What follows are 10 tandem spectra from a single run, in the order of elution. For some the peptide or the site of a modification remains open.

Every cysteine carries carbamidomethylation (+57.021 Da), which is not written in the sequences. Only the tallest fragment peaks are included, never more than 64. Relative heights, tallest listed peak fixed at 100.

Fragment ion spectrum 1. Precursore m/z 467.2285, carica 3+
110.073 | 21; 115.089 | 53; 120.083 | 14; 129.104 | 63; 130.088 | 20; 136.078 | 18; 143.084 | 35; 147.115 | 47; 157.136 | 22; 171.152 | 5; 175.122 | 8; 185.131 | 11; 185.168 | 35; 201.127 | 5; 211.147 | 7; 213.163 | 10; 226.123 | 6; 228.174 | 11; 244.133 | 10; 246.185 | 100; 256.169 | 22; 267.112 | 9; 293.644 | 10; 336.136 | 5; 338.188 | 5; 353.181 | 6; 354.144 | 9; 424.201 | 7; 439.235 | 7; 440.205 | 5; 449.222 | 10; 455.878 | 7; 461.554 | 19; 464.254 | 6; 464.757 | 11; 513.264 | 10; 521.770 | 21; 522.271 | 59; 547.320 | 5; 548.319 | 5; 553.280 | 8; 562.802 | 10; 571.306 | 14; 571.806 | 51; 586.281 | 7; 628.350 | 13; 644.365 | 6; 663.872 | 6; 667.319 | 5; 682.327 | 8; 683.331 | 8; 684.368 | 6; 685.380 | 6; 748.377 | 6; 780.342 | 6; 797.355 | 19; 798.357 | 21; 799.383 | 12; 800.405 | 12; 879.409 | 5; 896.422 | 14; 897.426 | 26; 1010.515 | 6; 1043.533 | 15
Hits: {"HRYEFNNTYR": 0.90}
PTMs: none | Precursor error: +14.8 ppm | Species: Brochothrix thermosphacta | Order not fixed by the main ion series: H1-E4
Peaks accounted for: 110.073 [imm. H], 461.554 [parent-NH3+++], 136.078 [imm. Y], 120.083 [imm. F], 293.644 [b4++], 175.122 [y1], 553.280 [y4], 586.281 [b4], 424.201 [b6++], 439.235 [y3], 338.188 [y2], 440.205 [b3-NH3], 667.319 [y5]

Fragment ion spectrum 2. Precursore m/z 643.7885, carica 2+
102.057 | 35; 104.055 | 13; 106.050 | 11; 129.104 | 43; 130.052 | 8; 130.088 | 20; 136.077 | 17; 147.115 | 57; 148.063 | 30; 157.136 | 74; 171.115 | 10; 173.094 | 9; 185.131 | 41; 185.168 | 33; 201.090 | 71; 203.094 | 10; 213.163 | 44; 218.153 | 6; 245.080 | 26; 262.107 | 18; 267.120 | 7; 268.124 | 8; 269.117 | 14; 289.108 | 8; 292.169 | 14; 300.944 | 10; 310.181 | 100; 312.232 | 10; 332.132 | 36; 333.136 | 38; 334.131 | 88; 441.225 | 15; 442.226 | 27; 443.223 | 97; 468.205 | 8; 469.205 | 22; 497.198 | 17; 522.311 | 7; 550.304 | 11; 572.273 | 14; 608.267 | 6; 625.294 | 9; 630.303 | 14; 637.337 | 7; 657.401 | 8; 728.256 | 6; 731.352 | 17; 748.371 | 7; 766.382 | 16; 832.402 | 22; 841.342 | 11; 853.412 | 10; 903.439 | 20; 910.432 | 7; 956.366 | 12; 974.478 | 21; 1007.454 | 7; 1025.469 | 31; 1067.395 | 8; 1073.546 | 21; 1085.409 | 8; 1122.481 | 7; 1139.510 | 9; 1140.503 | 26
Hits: {"ALLDHSESGDNE": 0.99}
PTMs: none | Precursor error: +15.7 ppm | Species: Brochothrix thermosphacta | Order not fixed by the main ion series: L3-H5
Peaks accounted for: 157.136 [a2], 185.131 [b2], 102.057 [imm. E], 1025.469 [b10], 148.063 [y1], 245.080 [y2-NH3], 262.107 [y2], 766.382 [b7], 550.304 [b5], 853.412 [b8], 1139.510 [b11], 130.052 [y1-H2O], 1085.409 [y10-NH3], 910.432 [b9], 1007.454 [b10-H2O], 748.371 [b7-H2O], 522.311 [a5], 1122.481 [b11-NH3], 637.337 [b6], 608.267 [y11++]

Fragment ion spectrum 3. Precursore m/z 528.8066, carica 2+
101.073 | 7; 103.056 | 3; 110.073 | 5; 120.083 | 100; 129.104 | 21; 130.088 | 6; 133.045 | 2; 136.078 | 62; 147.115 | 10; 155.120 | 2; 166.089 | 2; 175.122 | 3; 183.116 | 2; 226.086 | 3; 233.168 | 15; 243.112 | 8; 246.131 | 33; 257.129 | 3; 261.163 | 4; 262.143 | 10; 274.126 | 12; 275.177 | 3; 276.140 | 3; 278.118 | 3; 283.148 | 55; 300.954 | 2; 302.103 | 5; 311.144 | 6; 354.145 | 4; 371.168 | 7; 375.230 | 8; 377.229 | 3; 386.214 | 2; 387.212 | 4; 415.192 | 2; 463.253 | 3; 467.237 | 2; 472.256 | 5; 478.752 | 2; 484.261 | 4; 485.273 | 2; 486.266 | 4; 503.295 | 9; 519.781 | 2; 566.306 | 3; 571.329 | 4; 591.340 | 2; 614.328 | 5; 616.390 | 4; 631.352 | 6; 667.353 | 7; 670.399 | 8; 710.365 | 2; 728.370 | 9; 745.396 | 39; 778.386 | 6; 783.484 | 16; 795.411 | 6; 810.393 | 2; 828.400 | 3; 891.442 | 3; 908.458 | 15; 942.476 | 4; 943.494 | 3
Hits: {"CIIVVTHSK": 0.99}
PTMs: only the fixed ones | Precursor error: +17.9 ppm | Species: Brochothrix thermosphacta | Order not fixed by the main ion series: C1-I2, T6-S8
Peaks accounted for: 246.131 [a2], 129.104 [y1-H2O], 783.484 [y7], 274.126 [b2], 147.115 [y1], 670.399 [y6], 130.088 [y1-NH3], 472.256 [y4], 110.073 [imm. H], 387.212 [b3], 571.329 [y5], 133.045 [a1]
Probably mixed in: FYNQQLDK (2+), giving 262.143 [y2], 311.144 [b2], 375.230 [y3], 631.352 [y5], 745.396 [y6], 908.458 [y7]

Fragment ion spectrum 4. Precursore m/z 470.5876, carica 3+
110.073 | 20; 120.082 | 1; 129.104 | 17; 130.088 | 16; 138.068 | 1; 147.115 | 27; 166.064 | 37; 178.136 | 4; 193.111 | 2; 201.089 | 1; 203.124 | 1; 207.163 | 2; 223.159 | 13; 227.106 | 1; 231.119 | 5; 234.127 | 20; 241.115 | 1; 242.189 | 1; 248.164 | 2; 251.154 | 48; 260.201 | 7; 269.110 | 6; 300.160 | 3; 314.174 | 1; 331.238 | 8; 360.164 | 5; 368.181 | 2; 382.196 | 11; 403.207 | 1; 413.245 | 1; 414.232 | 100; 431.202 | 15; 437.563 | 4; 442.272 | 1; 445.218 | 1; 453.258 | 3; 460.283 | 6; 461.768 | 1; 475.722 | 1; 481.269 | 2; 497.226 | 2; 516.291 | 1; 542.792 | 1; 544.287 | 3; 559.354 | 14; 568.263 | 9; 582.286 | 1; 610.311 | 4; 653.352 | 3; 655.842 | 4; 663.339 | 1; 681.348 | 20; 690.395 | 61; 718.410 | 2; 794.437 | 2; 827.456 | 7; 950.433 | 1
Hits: {"VPETHQIEDITK": 0.90}
PTMs: none | Precursor error: +15.0 ppm | Order not fixed by the main ion series: P2-E3, T4-Q6, I7-I10
Peaks accounted for: 147.115 [y1], 110.073 [imm. H], 129.104 [y1-H2O], 130.088 [y1-NH3], 437.563 [y11+++], 655.842 [y11++], 248.164 [y2], 718.410 [y6], 542.792 [y9++]
Probably mixed in: IHMVEAIK (2+), giving 251.154 [b2], 260.201 [y2], 331.238 [y3], 382.196 [b3], 460.283 [y4], 481.269 [b4], 559.354 [y5], 610.311 [b5], 681.348 [b6], 690.395 [y6], 794.437 [b7], 827.456 [y7]

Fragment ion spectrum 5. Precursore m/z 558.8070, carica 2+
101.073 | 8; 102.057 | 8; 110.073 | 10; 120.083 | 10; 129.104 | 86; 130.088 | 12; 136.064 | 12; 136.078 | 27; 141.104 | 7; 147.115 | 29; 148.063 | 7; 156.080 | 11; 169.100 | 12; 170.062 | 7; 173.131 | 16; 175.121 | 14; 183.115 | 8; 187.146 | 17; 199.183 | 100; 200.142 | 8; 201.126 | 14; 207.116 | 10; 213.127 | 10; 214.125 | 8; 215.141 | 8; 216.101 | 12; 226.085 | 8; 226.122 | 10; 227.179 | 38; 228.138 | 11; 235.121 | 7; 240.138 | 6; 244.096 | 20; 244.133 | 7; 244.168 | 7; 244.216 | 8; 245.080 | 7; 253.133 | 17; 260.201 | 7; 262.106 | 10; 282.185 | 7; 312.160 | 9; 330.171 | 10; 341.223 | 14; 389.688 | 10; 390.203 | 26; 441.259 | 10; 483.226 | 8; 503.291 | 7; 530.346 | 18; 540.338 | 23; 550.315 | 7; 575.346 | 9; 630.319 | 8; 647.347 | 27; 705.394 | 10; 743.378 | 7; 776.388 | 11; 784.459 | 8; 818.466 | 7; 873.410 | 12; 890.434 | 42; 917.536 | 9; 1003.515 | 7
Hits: {"LLNEGSLKNE": 0.99}
PTMs: none | Precursor error: +15.4 ppm | Species: Brochothrix thermosphacta | Order not fixed by the main ion series: G5-S6
Peaks accounted for: 199.183 [a2], 890.434 [y8], 227.179 [b2], 647.347 [y6], 390.203 [y3], 244.096 [y2-H2O], 341.223 [b3], 873.410 [y8-NH3], 776.388 [y7], 262.106 [y2], 630.319 [y6-NH3], 102.057 [imm. E], 503.291 [y4], 1003.515 [y9], 245.080 [y2-NH3], 148.063 [y1]

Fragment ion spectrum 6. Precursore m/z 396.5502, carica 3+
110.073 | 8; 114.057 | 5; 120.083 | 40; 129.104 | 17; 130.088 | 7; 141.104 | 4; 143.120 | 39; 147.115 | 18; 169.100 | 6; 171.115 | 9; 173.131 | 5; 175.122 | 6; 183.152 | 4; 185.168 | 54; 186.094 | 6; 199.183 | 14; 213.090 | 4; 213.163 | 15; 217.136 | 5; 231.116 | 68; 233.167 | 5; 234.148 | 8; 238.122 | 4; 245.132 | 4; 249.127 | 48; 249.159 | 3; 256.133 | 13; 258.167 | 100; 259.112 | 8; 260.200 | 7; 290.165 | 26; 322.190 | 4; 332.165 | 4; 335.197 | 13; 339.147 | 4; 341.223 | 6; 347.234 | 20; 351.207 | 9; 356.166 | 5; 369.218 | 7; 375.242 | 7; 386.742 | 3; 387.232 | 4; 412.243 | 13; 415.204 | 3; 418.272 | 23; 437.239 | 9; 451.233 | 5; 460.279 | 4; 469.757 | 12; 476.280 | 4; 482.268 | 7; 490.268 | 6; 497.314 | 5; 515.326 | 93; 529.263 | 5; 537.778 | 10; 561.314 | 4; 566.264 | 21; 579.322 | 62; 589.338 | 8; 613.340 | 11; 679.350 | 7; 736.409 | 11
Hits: {"LSNHFVDSLR": 0.90}
PTMs: none | Precursor error: +16.2 ppm | Order not fixed by the main ion series: S2-N3, S8-L9
Peaks accounted for: 120.083 [imm. F], 736.409 [y6], 537.778 [y9++], 437.239 [y7++], 110.073 [imm. H], 589.338 [y5], 375.242 [y3], 490.268 [y4], 175.122 [y1], 173.131 [a2], 529.263 [y9-NH3++]

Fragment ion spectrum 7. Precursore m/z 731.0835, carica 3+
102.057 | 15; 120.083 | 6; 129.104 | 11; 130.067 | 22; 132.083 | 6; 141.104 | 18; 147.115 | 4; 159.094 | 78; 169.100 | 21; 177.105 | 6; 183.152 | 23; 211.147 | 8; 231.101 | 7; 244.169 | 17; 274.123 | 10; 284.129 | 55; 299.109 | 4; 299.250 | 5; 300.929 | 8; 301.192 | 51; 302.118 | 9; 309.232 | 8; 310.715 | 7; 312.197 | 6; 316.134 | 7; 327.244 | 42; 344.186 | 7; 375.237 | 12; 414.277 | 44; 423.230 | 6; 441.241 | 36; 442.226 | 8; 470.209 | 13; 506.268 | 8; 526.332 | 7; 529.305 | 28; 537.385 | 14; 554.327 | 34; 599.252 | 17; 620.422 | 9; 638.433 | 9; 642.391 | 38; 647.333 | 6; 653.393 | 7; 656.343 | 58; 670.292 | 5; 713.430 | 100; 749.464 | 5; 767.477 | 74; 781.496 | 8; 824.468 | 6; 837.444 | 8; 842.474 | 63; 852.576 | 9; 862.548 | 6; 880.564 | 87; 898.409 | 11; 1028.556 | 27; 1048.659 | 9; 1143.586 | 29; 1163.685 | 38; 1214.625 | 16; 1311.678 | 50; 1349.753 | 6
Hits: {"KVVPITEIPADWEALDIGPK": 0.99}
PTMs: none | Precursor error: +16.0 ppm | Species: Brochothrix thermosphacta | Order not fixed by the main ion series: K1-V3, P4-I5
Peaks accounted for: 713.430 [y7], 880.564 [b8], 159.094 [imm. W], 767.477 [b7], 842.474 [y8], 656.343 [y12++], 284.129 [internal-PAD], 301.192 [y3], 1311.678 [y12], 414.277 [y4], 327.244 [b3], 642.391 [y6], 1163.685 [b11], 441.241 [internal-PITE], 554.327 [internal-PITEI], 1143.586 [y10], 529.305 [y5], 1028.556 [y9], 169.100 [internal-PA], 141.104 [internal-PA-CO], 244.169 [y2], 599.252 [internal-PADWE], 1214.625 [y11], 102.057 [imm. E], 537.385 [b5], 470.209 [internal-PADW], 375.237 [b7-H2O++], 129.104 [y1-H2O], 274.123 [internal-DW-CO], 302.118 [internal-DW], 638.433 [b6], 620.422 [b6-H2O], 1048.659 [b10], 211.147 [b2-NH3], 506.268 [y9-NH3++], 309.232 [b3-H2O], 310.715 [b6-H2O++], 316.134 [internal-WE], 231.101 [internal-TE], 344.186 [internal-ITE], 312.197 [internal-PIT], 647.333 [y12-H2O++], 824.468 [y8-H2O], 862.548 [b8-H2O], 749.464 [b7-H2O], 670.292 [internal-PADWEA], 299.250 [a3], 147.115 [y1]

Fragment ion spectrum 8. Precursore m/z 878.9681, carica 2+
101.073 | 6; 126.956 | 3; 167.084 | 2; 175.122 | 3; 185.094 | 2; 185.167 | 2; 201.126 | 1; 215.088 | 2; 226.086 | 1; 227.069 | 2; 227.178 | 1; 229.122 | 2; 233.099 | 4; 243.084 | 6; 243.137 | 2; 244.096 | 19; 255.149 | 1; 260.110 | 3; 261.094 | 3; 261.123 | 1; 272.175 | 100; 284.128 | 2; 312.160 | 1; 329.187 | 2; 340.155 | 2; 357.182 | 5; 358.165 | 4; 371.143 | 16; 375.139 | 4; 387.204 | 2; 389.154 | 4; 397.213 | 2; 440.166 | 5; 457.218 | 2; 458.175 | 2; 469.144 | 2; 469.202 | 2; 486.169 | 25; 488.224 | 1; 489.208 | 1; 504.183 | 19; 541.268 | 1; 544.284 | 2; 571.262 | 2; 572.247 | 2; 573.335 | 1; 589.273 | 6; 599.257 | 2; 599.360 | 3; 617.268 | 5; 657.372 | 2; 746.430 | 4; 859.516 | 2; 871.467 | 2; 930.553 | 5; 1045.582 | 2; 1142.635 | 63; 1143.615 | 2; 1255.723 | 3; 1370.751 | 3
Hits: {"LVDDLDLVDWPESIK": 0.60}
Peaks accounted for: 185.167 [a2], 573.335 [y5]

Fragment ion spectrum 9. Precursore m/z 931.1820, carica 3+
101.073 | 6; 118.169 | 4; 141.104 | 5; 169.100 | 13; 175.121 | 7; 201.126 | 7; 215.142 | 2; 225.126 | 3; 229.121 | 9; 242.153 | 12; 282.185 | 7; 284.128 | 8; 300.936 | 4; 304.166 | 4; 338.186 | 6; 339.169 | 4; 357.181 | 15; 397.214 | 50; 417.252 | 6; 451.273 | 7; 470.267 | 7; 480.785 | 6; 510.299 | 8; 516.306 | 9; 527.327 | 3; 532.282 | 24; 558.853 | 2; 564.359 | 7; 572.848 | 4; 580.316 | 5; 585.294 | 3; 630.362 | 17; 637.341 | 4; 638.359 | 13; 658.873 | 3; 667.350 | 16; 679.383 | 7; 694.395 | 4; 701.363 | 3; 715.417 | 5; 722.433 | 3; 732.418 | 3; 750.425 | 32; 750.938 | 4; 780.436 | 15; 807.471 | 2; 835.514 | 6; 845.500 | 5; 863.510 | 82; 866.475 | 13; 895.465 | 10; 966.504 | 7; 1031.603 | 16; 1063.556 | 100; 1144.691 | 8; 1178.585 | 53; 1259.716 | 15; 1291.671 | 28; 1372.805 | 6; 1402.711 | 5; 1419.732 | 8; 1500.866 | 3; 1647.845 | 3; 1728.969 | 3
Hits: {"ISHLLDALPAIDLQLDPADISYLER": 0.99}
PTMs: none | Precursor error: +15.7 ppm | Species: Brochothrix thermosphacta | Order not fixed by the main ion series: I1-S2
Peaks accounted for: 1063.556 [y9], 863.510 [b8], 1178.585 [y10], 397.214 [internal-DALP], 750.425 [b7], 1291.671 [y11], 532.282 [y9++], 630.362 [b12++], 1031.603 [b10], 667.350 [y5], 1259.716 [b12], 357.181 [internal-DLQ], 780.436 [y6], 638.359 [internal-PAIDLQ], 169.100 [internal-PA], 242.153 [internal-LQ], 895.465 [y7], 229.121 [internal-LD], 516.306 [b10++], 510.299 [internal-PAIDL], 1419.732 [y12], 284.128 [internal-DPA], 1144.691 [b11], 564.359 [b5], 175.121 [y1], 451.273 [b4], 679.383 [b6], 201.126 [b2], 470.267 [internal-IDLQ], 966.504 [y8], 282.185 [internal-ALP], 480.785 [b9++], 338.186 [b3], 1372.805 [b13], 417.252 [y3], 835.514 [a8], 101.073 [imm. Q], 580.316 [y4], 845.500 [b8-H2O], 1402.711 [y12-NH3], 141.104 [internal-PA-CO], 572.848 [b11++], 304.166 [y2], 750.938 [b14++], 1728.969 [b16], 732.418 [b7-H2O], 1500.866 [b14], 722.433 [a7], 701.363 [y12-H2O++], 1647.845 [y14], 807.471 [b15++]

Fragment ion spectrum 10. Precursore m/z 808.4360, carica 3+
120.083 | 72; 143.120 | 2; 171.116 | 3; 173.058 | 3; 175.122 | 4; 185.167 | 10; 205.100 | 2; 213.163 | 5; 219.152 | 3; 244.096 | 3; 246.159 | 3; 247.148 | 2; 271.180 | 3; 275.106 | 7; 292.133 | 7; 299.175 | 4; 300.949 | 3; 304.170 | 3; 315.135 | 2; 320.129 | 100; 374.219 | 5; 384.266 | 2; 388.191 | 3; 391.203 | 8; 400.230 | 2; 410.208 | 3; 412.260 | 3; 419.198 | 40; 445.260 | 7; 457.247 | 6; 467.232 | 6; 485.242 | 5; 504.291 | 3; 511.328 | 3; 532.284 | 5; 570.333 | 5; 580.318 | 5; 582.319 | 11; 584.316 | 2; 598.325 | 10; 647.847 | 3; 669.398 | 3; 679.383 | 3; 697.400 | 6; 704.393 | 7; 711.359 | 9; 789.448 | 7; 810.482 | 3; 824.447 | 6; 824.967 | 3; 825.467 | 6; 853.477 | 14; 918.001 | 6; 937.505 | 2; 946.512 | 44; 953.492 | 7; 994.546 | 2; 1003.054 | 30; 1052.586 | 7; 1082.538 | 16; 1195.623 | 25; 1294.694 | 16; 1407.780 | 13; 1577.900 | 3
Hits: {"DGFVIGEGAGILVIEELEHAQAR": 0.99}
PTMs: none | Precursor error: +15.2 ppm | Species: Brochothrix thermosphacta | Order not fixed by the main ion series: D1-G2, G10-I11
Peaks accounted for: 320.129 [b3], 120.083 [imm. F], 946.512 [y18++], 419.198 [b4], 1003.054 [y19++], 1195.623 [y10], 1082.538 [y9], 1294.694 [y11], 853.477 [y16++], 1407.780 [y12], 582.319 [y5], 185.167 [internal-VI-CO], 711.359 [y6], 391.203 [a4], 445.260 [y4], 704.393 [y12++], 953.492 [y8], 789.448 [y14++], 292.133 [a3], 1052.586 [y20++], 918.001 [y17++], 824.447 [y7], 825.467 [y15++ isotope], 213.163 [internal-VI], 374.219 [y3], 532.284 [b5], 175.122 [y1], 299.175 [internal-GAGI], 171.116 [internal-IG], 304.170 [internal-GFV], 504.291 [a5], 246.159 [y2], 173.058 [b2], 824.967 [y15++], 647.847 [y11++], 1577.900 [y14], 219.152 [internal-FV-CO], 244.096 [internal-GEG], 937.505 [y18-H2O++], 205.100 [internal-GF], 994.546 [y19-NH3++], 247.148 [internal-FV], 315.135 [internal-GEGA], 143.120 [internal-IG-CO]

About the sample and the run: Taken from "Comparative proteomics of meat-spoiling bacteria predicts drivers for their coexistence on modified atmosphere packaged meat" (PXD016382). Sample conditions: material: bacterial cells; medium: meat simulation medium; time: exponential growth phase. Enzymatic digestion was performed using trypsin. MS/MS on Q Exactive HF-X, fragmentation by HCD.